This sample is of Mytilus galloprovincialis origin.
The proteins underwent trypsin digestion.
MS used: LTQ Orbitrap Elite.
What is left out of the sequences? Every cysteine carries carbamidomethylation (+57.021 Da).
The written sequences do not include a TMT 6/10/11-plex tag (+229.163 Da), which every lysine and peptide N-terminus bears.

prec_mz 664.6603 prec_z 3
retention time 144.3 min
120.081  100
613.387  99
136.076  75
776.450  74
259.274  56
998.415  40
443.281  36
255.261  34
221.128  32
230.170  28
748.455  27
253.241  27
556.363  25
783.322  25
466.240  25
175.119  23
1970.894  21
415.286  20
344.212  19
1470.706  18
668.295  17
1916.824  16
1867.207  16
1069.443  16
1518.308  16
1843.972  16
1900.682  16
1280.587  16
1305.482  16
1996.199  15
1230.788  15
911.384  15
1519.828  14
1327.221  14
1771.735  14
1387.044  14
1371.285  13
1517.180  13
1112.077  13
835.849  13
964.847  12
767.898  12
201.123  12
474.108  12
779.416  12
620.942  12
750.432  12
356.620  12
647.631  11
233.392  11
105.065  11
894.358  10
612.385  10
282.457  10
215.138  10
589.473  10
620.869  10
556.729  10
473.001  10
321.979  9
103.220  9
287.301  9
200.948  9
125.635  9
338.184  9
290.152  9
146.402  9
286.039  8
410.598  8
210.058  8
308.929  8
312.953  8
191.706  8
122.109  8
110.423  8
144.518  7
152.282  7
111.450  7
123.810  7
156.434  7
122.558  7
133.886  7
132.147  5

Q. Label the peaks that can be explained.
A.
y1: 175.119
y2: 338.184
y3: 466.240
y5: 668.295
y6: 783.322
y7: 911.384
y8: 998.415
y9: 1069.443
b1: 344.212
b2: 443.281
b3: 556.363
b4: 613.387
b5: 776.450
y7-NH3: 894.358
a2: 415.286
a5: 748.455
F immonium: 120.081
Y immonium: 136.076
cleaved tag: 230.170

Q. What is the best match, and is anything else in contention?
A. NVIGYFASQDSDQYR, near certain

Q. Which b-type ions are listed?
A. b1, b2, b3, b4 and b5.